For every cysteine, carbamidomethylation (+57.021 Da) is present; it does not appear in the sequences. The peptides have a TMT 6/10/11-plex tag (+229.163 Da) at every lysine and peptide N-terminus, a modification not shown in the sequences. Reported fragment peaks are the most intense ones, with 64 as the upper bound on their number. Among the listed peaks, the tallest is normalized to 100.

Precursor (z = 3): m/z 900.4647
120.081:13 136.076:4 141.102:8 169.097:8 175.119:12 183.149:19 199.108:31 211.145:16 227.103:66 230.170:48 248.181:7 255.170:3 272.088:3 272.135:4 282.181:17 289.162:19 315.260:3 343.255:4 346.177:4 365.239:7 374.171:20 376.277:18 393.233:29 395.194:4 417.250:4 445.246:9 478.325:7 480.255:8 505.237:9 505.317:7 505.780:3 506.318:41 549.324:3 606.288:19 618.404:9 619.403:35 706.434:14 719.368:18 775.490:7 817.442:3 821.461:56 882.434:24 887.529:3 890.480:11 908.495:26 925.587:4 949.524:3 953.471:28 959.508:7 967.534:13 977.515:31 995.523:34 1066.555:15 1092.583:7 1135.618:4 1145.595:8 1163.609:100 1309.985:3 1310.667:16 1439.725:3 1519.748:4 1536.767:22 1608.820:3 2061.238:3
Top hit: YILSDSSPAPEFPLAYLTSENR
Match probability: 99%
Chemical formula: C120[13C]4H188N27[15N]O39; Theoretical neutral mass: 2698.3693 Da; Error: +1.1 ppm; Share of listed intensity explained: 89%; Protein: Carnitine O-palmitoyltransferase 2, mitochondrial (CPT2, P23786); Neutral mass: 2698.372 Da; Order not fixed by the main ion series: S19-E20
Annotated peaks:
mz,ion
1163.609,b9
227.103,internal PE
821.461,b5
230.170,whole tag
506.318,b2
619.403,b3
995.523,b7
977.515,b7-H2O
199.108,internal PE-CO
393.233,b1
953.471,y8
908.495,b6
882.434,y7
1536.767,b12
374.171,internal PEF
183.149,internal PL-CO
606.288,y5
289.162,y2
719.368,y6
282.181,internal PLA
1310.667,y11
211.145,internal PL
1066.555,y9
706.434,b4
967.534,a7
120.081,immonium F
175.119,y1
890.480,b6-H2O
505.237,y4
445.246,internal PLAY
1145.595,b9-H2O
169.097,internal PA
141.102,internal PA-CO
365.239,a1
1092.583,b8
478.325,a2
395.194,internal PAPE
136.076,immonium Y
1135.618,a9
272.135,y2-NH3
1519.748,y13-NH3
1439.725,y12

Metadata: Sample organism: Homo sapiens. Recorded for this sample: material: lung tissue; clinical group: never-smoker lung adenocarcinoma without EGFR or ALK alteration; extract: tryptic peptides, high-pH reversed-phase fraction, global proteome; fraction: 3. Digest: trypsin. Instrument used: Q Exactive. Fragmentation used: HCD.